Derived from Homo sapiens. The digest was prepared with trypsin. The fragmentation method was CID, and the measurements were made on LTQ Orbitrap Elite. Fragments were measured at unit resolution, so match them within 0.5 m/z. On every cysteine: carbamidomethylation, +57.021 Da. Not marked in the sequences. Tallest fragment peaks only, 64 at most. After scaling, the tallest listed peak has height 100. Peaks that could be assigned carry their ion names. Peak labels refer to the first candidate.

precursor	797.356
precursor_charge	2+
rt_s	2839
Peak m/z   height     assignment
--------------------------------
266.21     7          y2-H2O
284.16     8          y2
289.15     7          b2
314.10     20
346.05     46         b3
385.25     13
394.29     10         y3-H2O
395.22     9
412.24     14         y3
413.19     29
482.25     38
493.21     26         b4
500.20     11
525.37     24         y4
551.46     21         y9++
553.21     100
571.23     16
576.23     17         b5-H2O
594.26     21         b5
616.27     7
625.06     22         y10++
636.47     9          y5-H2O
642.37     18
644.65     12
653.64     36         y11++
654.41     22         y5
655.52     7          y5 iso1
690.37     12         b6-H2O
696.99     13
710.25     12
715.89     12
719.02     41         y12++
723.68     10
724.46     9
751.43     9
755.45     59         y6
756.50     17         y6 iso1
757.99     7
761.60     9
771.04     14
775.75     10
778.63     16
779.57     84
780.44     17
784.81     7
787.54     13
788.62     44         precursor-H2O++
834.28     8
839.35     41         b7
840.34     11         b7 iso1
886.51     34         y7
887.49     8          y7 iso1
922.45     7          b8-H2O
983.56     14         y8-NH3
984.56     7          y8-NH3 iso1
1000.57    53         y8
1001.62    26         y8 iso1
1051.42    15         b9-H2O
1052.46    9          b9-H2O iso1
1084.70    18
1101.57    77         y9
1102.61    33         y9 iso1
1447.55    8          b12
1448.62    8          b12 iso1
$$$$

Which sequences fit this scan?
[Formyl]-EMGFTNMTEIQHK
Match confidence: 90%
Could also be: none close

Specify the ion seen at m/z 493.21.
The ion b4 accounts for m/z 493.21: the first 4 residues (EMGF), charge 1+.

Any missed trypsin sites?
No, none.

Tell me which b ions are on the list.
b2, b3, b4, b5, b7 and b12.